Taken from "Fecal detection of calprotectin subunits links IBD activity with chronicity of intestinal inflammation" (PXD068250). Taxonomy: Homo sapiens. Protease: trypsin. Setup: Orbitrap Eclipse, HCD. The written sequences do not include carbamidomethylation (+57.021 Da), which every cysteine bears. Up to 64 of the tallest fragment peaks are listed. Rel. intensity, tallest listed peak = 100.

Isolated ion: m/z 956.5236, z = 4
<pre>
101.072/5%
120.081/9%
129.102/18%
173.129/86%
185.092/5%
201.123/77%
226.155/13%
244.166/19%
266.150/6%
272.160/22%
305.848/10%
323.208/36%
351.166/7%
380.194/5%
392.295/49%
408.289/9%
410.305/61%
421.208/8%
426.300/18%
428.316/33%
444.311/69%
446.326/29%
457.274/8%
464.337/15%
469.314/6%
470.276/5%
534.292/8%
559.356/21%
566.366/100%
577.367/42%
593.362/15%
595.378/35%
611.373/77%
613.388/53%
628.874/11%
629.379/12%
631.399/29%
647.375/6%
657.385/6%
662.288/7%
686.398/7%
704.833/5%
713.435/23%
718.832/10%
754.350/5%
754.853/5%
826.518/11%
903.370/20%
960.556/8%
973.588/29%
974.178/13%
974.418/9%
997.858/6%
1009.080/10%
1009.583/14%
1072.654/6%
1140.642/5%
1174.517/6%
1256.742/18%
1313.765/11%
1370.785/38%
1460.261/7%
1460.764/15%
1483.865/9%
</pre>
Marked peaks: 244.166: y2, 469.314: y4, 566.366: y5, 713.435: y6, 826.518: y7, 973.588: y8, 1072.654: y9, 1256.742: y11, 628.874: y11(2+), 1313.765: y12, 657.385: y12(2+), 1370.785: y13, 1483.865: y14, 129.102: y1-H2O, 226.155: y2-H2O, 629.379: b11-H2O(2+), 323.208: int. PKP, 470.276: int. FPPK, 120.081: immonium F
Call: RIEPRIPKPSTPPGSSCPPGN(+0.98)ILGGPSVFIFPPKPK (high, 85%) / RIEPRIPKPSTPPGSSCPPGNILGGPSVFIFPPKPK isolated at M+1 (very low, 5%)
The extra dalton could be deamidation or an isotope peak.
Mods: deamidation on N21
Molecular formula: C176H280N46O47S
Calculated monoisotopic mass: 3822.0655 Da
Precursor mass error: -0.0 ppm
Explained intensity: 28%
Backbone bonds with an ion: 11 of 35